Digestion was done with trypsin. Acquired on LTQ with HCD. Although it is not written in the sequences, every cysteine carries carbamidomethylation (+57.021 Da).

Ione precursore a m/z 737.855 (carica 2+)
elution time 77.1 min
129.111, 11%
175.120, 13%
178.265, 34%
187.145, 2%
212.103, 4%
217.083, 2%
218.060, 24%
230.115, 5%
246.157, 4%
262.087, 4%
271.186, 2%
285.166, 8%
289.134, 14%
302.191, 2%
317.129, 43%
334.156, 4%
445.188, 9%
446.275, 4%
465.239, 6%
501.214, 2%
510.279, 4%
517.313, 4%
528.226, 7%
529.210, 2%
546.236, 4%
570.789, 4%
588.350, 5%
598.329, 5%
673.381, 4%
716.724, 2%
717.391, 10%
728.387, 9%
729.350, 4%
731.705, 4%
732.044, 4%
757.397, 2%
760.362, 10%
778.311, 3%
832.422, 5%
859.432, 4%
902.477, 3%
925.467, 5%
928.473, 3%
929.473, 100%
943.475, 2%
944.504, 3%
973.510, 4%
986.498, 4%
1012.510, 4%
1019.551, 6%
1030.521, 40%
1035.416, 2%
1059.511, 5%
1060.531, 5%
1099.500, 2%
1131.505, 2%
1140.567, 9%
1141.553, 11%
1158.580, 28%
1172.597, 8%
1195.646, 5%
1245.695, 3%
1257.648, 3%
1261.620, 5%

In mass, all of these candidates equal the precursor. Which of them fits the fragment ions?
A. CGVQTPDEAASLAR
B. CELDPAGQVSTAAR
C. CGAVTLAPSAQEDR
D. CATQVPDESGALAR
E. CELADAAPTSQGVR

It is A, CGVQTPDEAASLAR. The matched b and y ions number 16 for A, 2 for B, 5 for C, 2 for D and 1 for E.

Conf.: high
Interpreted peaks:
- 175.12: y1
- 212.10: int(QT-H2O)
- 218.06: b2
- 230.12: int(QT)
- 246.16: y2
- 289.13: a3
- 317.13: b3
- 445.19: b4
- 446.28: y4
- 465.24: y9++
- 517.31: y5
- 528.23: b5-H2O
- 529.21: b5-NH3
- 546.24: b5
- 570.79: y11-H2O++
- 588.35: y6
- 717.39: y7
- 832.42: y8
- 929.47: y9
- 1012.51: y10-H2O
- 1030.52: y10
- 1140.57: y11-H2O
- 1141.55: y11-NH3
- 1158.58: y11
- 1257.65: y12